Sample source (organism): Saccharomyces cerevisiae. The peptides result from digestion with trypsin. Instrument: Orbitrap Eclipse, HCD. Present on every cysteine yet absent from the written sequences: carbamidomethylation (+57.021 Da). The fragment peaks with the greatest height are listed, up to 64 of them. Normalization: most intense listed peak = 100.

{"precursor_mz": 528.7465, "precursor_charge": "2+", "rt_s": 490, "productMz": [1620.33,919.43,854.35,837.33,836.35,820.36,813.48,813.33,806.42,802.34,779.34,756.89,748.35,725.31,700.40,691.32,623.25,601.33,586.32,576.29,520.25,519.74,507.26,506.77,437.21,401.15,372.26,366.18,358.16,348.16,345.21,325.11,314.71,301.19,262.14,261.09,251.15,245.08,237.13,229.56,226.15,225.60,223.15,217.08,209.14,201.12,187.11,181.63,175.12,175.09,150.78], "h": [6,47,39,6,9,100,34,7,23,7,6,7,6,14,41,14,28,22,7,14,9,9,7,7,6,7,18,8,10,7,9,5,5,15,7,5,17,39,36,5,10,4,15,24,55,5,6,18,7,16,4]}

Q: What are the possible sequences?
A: HVEDCIQR
Chance of being right: 99%

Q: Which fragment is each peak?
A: 175.12 = y1; 576.29 = y4; 691.32 = y5; 820.36 = y6; 919.43 = y7; 237.13 = b2; 366.18 = b3; 802.34 = y6-H2O; 348.16 = b3-H2O; 209.14 = a2; 519.74 = precursor-H2O(2+)

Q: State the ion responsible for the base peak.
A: The signal at m/z 820.36 is annotated y6: the last 6 residues (EDCIQR), charge 1+.

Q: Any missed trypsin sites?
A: No site was missed.